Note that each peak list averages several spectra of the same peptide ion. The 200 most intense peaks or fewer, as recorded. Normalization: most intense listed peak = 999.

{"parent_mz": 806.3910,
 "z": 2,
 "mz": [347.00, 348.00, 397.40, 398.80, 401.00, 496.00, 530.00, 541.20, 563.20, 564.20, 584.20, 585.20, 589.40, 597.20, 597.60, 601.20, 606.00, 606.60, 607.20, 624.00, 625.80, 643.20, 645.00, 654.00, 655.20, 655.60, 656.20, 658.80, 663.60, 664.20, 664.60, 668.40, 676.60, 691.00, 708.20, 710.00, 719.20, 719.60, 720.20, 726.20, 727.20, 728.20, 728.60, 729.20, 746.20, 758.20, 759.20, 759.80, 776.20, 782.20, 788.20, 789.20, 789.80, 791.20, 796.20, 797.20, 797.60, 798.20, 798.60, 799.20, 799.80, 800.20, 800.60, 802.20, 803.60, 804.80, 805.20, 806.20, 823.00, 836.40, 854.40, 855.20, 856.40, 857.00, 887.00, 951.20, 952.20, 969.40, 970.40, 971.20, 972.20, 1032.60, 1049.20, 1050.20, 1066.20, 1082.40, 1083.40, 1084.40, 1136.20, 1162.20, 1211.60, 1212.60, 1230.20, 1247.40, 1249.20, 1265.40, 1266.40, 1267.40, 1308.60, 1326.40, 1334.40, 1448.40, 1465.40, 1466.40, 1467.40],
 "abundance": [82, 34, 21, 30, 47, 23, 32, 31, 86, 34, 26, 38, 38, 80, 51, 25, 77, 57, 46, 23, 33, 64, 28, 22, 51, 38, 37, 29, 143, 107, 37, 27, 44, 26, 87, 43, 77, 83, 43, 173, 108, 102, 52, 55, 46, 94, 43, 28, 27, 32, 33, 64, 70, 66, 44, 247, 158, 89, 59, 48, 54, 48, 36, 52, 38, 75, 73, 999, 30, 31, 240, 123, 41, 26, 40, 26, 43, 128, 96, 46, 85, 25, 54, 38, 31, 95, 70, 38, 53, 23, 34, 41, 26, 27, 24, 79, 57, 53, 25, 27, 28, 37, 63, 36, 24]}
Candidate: GVEDELDKYSESLK [0.99]
Modifications: none
Calculated mass: 1610.7675 Da
Cleavages seen: 8 of 13
Residues whose order the peaks leave open: G1-E3, S10-E11, S12-K14
Marked peaks:
| m/z | ion |
|---|---|
| 797.20 | p-H2O++ |
| 854.40 | y7+ |
| 726.20 | y6+ |
| 663.60 | y11++ |
| 969.40 | y8+ |
| 970.40 | y8+ isotope |
| 1082.40 | y9+ |
| 758.20 | b7+ |
| 563.20 | y5+ |
| 347.00 | y3+ |
| 1265.40 | b11+ |
| 1083.40 | y9+ isotope |
| 643.20 | b6+ |
| 1266.40 | b11+ isotope |
| 401.00 | b4+ |
| 759.20 | b7+ isotope |
| 564.20 | y5+ isotope |
| 1211.60 | y10+ |
| 530.00 | b5+ |
| 1334.40 | b12-H2O+ |
| 1326.40 | y11+ |
| 1247.40 | b11-H2O+ |

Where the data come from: The sample was obtained from Danio rerio. Fragmentation by CID. The fragment scans are low resolution (about ±0.5 m/z).